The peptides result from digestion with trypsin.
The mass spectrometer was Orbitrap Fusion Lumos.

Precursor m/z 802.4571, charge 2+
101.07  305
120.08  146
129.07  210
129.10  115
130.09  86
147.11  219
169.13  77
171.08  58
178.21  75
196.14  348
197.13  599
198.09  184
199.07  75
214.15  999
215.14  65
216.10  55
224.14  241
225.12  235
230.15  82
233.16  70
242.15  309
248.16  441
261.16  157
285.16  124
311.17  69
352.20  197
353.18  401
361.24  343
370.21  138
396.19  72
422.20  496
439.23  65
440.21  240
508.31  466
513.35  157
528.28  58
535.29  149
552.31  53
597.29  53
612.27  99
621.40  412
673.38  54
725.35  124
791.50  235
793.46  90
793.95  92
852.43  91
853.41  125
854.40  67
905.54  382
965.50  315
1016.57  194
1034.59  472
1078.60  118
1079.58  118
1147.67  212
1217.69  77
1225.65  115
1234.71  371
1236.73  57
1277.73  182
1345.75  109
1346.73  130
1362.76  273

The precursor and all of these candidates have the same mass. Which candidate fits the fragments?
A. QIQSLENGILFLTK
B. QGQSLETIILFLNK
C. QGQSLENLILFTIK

QIQSLENGILFLTK, candidate A. Per candidate, the matched b and y ions number 13 for A, 2 for B and 4 for C.

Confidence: firm
Peaks accounted for: a1 at 101.07; imm F at 120.08; y1-H2O at 129.10; y1-NH3 at 130.09; y1 at 147.11; internal LT-H2O at 197.13; internal QS-H2O at 198.09; a2 at 214.15; internal LT at 215.14; internal QS at 216.10; b2-H2O at 224.14; b2-NH3 at 225.12; y2-H2O at 230.15; internal LF-CO at 233.16; b2 at 242.15; y2 at 248.16; internal LF at 261.16; internal NGI at 285.16; b3-H2O at 352.20; b3-NH3 at 353.18; y3 at 361.24; b3 at 370.21; b4-H2O at 439.23; b4-NH3 at 440.21; y4 at 508.31; b5-H2O at 552.31; y5 at 621.40; y7 at 791.50; b8-H2O at 852.43; y8 at 905.54; b9-H2O at 965.50; y9-H2O at 1016.57; y9 at 1034.59; b10-H2O at 1078.60; b10-NH3 at 1079.58; y10 at 1147.67; b11-H2O at 1225.65; y11 at 1234.71; y12 at 1362.76